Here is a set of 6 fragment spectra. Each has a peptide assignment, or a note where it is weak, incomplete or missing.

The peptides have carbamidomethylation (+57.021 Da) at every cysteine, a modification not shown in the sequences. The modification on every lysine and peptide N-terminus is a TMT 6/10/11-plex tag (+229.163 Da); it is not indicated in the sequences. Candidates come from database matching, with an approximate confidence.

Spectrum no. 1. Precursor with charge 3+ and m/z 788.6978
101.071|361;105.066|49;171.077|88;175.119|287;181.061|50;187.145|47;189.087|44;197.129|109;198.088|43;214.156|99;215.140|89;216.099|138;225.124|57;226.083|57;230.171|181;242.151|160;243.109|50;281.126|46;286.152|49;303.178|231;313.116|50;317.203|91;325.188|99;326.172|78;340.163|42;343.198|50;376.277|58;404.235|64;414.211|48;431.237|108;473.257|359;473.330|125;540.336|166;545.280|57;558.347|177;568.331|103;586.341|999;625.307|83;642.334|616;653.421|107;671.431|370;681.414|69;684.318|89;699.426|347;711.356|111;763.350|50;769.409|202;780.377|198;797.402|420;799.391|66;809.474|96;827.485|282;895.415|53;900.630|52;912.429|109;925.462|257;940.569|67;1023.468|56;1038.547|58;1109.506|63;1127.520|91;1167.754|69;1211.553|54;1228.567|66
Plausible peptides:
1. SSS[+79.9663]LIQLTSQNSS[+79.9663]PNQQR: probable
2. SSS[+79.9663]LIQLTSQNS[+79.9663]SPNQQR: outside chance
The peaks do not settle the modification site.
Labelled peaks (top candidate): y(1) +R at 175.119 | y(2) +Q at 303.178 | y(3) +Q at 431.237 | y(4) +N at 545.280 | y(5) +P at 642.334 | b(1) +S at 317.203 | b(2) +S at 404.235 | b(4) +S[+79.9663]L at 684.318 | b(5) +I at 797.402 | b(6) +Q at 925.462 | b(7) +L at 1038.547 | y(2)-17 at 286.152 | y(3)-17 at 414.211 | y(5)-17 at 625.307 | y(6)-98 at 711.356 | y(8)-98 at 912.429 | y(10)-98 at 1127.520 | y(11)-98 at 1228.567 | b(3)-98 at 473.257 | b(4)-98 at 586.341 | b(5)-98 at 699.426 | b(6)-98 at 827.485 | b(7)-98 at 940.569 | a(5) at 769.409 | internal TS-18 at 171.077 | internal LT-28 at 187.145 | internal TS at 189.087 | internal LT-18 at 197.129 | internal SQ-18 at 198.088 | internal IQ-28 at 214.156 | internal LT at 215.140 | internal SQ at 216.099 | internal IQ at 242.151 | internal QN at 243.109 | internal QLT-18 at 325.188 | internal PNQ at 340.163 | internal QLT at 343.198 | immonium Q at 101.071 | tag ion at 230.171

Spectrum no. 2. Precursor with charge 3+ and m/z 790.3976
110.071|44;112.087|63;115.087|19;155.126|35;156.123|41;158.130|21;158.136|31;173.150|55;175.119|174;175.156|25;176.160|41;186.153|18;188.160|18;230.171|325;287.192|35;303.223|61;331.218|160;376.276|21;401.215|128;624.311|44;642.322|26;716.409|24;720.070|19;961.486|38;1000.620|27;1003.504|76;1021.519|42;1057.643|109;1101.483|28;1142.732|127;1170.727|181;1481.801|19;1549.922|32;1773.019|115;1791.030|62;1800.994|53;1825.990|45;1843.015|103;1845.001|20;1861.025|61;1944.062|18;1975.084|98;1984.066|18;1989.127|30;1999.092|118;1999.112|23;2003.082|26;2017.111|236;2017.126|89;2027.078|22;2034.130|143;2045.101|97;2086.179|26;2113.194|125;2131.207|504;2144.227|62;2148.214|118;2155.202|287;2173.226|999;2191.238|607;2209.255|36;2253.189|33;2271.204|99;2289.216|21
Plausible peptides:
1. TPTKNGLPGS[+79.9663]RPGS[+79.9663]PER: probable
Labelled peaks: y(1) +R at 175.119 | y(3) +PE at 401.215 | b(1) +T at 331.218 | b(5) at 1000.620 | b(6) +G at 1057.643 | b(7) +L at 1170.727 | y(6)-98 at 624.311 | y(10)-98 at 1101.483 | b(11)-98 at 1549.922 | a(1) at 303.223 | a(7) at 1142.732 | immonium R-17 at 112.087 | tag ion at 230.171

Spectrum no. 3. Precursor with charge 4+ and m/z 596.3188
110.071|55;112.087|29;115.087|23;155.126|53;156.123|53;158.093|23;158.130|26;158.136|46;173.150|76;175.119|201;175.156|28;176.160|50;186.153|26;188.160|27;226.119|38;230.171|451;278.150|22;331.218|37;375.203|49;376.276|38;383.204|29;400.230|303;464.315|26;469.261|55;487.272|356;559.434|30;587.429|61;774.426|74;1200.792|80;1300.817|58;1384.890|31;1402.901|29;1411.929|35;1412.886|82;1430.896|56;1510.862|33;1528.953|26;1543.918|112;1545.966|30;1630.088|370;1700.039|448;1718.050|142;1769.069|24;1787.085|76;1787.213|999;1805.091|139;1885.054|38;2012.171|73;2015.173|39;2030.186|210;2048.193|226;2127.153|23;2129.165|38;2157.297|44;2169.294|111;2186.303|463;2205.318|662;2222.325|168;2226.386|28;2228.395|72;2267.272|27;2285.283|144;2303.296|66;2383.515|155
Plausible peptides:
1. TSS[+79.9663]PGGKKPPPT[+79.9663]PQR: favoured
2. TS[+79.9663]SPGGKKPPPT[+79.9663]PQR: outside chance
The peaks do not settle the modification site.
Labelled peaks (top candidate): y(1) +R at 175.119 | y(3) +PQ at 400.230 | b(1) +T at 331.218 | b(8) at 1510.862 | y(1)-17 at 158.093 | y(3)-17 at 383.204 | y(7)-98 at 774.426 | y(10)-98 at 1545.966 | y(12)-98 at 1700.039 | b(3)-98 at 487.272 | b(8)-98 at 1412.886 | b(12)-98 at 1885.054 | immonium R-17 at 112.087 | tag ion at 230.171

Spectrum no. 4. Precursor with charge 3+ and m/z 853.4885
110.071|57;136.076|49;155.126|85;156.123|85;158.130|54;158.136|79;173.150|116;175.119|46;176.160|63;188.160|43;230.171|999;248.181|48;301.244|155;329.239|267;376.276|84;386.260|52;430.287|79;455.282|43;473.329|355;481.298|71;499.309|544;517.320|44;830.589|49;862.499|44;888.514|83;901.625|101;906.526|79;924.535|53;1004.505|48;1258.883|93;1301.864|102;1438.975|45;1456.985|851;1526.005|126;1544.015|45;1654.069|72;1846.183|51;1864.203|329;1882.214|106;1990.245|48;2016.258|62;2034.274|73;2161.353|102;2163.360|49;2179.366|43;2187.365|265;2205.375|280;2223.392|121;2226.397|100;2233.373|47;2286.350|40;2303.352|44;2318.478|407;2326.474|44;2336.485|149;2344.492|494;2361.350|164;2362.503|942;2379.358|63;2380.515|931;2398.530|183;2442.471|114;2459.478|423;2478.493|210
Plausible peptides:
1. VTS[+79.9663]PLQS[+79.9663]PTKAKPK: probable
Labelled peaks: y(1) +K at 376.276 | y(2) +P at 473.329 | y(3) +K at 830.589 | y(4) +A at 901.625 | y(5) +K at 1258.883 | y(7) +PT at 1456.985 | b(1) +V at 329.239 | b(2) +T at 430.287 | y(7)-18 at 1438.975 | y(8)-98 at 1526.005 | y(9)-98 at 1654.069 | y(11)-98 at 1864.203 | b(3)-98 at 499.309 | b(7)-98 at 1004.505 | a(1) at 301.244 | tag ion at 230.171

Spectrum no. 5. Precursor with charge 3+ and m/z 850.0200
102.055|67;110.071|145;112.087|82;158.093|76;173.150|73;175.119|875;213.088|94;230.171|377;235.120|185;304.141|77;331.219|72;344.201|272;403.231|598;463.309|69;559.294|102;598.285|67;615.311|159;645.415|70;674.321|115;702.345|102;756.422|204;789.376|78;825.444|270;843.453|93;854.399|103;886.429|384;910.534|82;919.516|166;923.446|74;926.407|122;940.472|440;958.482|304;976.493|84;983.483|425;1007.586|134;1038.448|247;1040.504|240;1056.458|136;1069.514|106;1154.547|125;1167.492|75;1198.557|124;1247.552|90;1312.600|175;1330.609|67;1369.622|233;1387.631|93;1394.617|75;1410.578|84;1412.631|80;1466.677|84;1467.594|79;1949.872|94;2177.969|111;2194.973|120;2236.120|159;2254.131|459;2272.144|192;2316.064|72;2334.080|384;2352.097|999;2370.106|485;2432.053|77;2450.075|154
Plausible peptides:
1. TEARS[+79.9663]S[+79.9663]DEENGPPSSPDLDR: secure
Labelled peaks: y(1) +R at 175.119 | y(3) +LD at 403.231 | y(5) +PD at 615.311 | y(6) +S at 702.345 | y(7) +S at 789.376 | y(8) +P at 886.429 | y(9) +P at 983.483 | y(10) +G at 1040.504 | y(11) +N at 1154.547 | y(13) +EE at 1412.631 | b(1) +T at 331.219 | b(4)^2+ +EAR at 344.201 | b(5) +S[+79.9663] at 854.399 | y(1)-17 at 158.093 | y(5)-17 at 598.285 | y(13)-18 at 1394.617 | b(5)-98 at 756.422 | b(7)-98 at 1038.448 | b(8)-98 at 1167.492 | b(10)-98 at 1410.578 | b(11)-98 at 1467.594 | immonium E at 102.055 | immonium R-17 at 112.087 | tag ion at 230.171

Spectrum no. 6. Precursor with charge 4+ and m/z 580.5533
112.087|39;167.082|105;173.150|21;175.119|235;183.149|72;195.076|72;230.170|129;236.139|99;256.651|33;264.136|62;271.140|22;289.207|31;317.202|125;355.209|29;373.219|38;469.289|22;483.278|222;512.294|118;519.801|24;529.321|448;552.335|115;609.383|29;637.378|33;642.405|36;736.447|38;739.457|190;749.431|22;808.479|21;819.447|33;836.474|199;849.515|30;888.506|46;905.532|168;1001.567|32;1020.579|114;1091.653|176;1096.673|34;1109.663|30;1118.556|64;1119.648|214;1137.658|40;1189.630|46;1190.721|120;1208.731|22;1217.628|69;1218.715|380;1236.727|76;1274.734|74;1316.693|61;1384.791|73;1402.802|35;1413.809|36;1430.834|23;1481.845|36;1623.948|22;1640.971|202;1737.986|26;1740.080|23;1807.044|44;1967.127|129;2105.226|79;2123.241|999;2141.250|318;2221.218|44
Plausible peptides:
1. SPS[+79.9663]PLRGNVVPS[+79.9663]PLPTRR: probable
Labelled peaks: y(1) +R at 175.119 | y(4) +PTR at 529.321 | y(5) +L at 642.405 | y(6) +P at 739.457 | b(1) +S at 317.202 | b(8) at 1118.556 | b(9) +V at 1217.628 | b(10) +V at 1316.693 | y(4)-17 at 512.294 | y(4)-17^2+ at 256.651 | y(7)-98 at 808.479 | y(8)-98 at 905.532 | y(10)-98^2+ at 552.335 | y(12)-98 at 1274.734 | y(13)-98 at 1430.834 | y(15)-98 at 1640.971 | b(3)-98 at 483.278 | b(6)-98 at 849.515 | b(8)-98 at 1020.579 | b(9)-98 at 1119.648 | b(10)-98 at 1218.715 | a(1) at 289.207 | a(9) at 1189.630 | internal GNV at 271.140 | internal PTR at 355.209 | internal PLRGNV at 637.378 | immonium R-17 at 112.087 | tag ion at 230.170

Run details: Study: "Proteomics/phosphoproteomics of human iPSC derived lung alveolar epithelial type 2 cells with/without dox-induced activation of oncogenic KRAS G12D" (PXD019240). In terms of species, the sample is from Homo sapiens. Proteolysis was carried out with trypsin. The data come from Q Exactive HF-X. Multiply charged fragments may be listed at their singly charged m/z, since the data were charge-deconvoluted.